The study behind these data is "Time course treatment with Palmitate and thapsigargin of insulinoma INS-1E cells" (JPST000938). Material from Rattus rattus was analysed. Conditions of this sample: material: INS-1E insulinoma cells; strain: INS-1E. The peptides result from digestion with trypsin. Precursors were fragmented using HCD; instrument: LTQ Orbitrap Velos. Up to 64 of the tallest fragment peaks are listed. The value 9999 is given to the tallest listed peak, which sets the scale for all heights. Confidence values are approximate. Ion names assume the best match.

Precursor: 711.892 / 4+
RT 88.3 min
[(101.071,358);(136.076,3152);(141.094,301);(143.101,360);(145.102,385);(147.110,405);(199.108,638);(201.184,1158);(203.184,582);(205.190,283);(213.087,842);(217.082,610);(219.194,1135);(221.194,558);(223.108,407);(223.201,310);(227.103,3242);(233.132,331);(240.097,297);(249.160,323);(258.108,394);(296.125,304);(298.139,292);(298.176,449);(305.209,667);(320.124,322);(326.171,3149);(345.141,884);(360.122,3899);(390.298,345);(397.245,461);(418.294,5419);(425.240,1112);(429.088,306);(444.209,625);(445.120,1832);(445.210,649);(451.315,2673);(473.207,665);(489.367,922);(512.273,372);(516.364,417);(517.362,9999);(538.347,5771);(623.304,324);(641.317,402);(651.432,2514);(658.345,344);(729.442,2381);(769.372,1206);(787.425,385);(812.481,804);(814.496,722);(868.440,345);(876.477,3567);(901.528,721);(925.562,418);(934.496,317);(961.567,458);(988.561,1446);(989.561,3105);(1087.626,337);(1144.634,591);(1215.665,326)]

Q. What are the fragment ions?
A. 101.071 is immonium Q, 136.076 is immonium Y, 199.108 is int. PE-28, 213.087 is int. PD, 217.082 is int. SE, 227.103 is int. PE, 240.097 is int. EQ-18, 258.108 is int. EQ, 305.209 is intact tag, 326.171 is int. PEV, 345.141 is int. SEQ, 360.122 is int. PDM(ox), 390.298 is a1, 418.294 is b1, 425.240 is int. PEVV, 444.209 is int. VSEQ, 451.315 is y1, 473.207 is int. PDM(ox)I, 489.367 is a2, 512.273 is int. PEVVS, 517.362 is b2, 538.347 is y2, 641.317 is int. PEVVSE, 651.432 is y3, 729.442 is b4, 812.481 is b5-64, 814.496 is y4, 876.477 is b5, 901.528 is y5, 925.562 is b6-64, 961.567 is a6, 988.561 is y6, 989.561 is b6, 1087.626 is y7, 1215.665 is b8

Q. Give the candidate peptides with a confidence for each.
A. (itraq8)-LVPDM(ox)IPEVVSEQVSSYLSK(itraq8)
ID confidence: confident

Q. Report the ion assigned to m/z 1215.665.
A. m/z 1215.665, ion b8, the first 8 residues (LVPDMIPE), charge 1+.

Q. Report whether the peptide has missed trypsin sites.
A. Missed cleavages: none.

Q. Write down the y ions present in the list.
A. y1, y2, y3, y4, y5, y6 and y7.

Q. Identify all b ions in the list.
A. b1, b2, b4, b5, b6 and b8.